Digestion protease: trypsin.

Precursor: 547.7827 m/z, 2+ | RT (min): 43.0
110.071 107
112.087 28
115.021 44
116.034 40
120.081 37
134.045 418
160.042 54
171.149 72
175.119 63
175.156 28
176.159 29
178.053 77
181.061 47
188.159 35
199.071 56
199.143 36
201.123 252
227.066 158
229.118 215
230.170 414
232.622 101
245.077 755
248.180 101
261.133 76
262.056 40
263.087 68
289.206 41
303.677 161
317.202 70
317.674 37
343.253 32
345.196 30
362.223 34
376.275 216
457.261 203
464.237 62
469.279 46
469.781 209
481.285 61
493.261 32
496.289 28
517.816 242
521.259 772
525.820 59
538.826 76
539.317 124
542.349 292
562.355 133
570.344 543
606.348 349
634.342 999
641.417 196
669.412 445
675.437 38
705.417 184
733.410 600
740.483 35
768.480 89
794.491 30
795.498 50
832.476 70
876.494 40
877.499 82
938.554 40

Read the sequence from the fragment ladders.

Neutral mass 1093.551 Da (precursor m/z 547.7827, 2+).

Start at 1.007 (a proton) and follow the b series from the N-terminus:
b1 317.202: +316.195 = S with the terminal +229.16
b2 464.237: +147.035 = M(+15.99)
b3 521.259: +57.022 = G
b4 634.342: +113.083 = L/I
b5 733.410: +99.068 = V
b6 832.476: +99.066 = V
How far from the last b ion to MH+ minus water? 244.07 = possibly D + E, or M(+15.99) + P (order not shown)

So far the sequence reads (tmt)-SM(ox)GLVV[244.07 Da], with masses in place of the unread parts. L is written for L/I.

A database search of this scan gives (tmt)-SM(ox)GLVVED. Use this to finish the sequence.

ED accounts for the 244.07 gap (calc. 244.070).
Calculated mass 1093.553 Da; observed 1093.551 Da.

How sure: confident
Fragment assignments:
  116.034 y_1-H2O
  134.045 y_1
  230.170 tag ion
  245.077 y_2-H2O
  263.087 y_2
  289.206 a_1
  317.202 b_1
  457.261 b_3-CH4SO
  464.237 b_2
  493.261 a_3
  521.259 b_3
  570.344 b_4-CH4SO
  606.348 a_4
  634.342 b_4
  669.412 b_5-CH4SO
  705.417 a_5
  733.410 b_5
  768.480 b_6-CH4SO
  832.476 b_6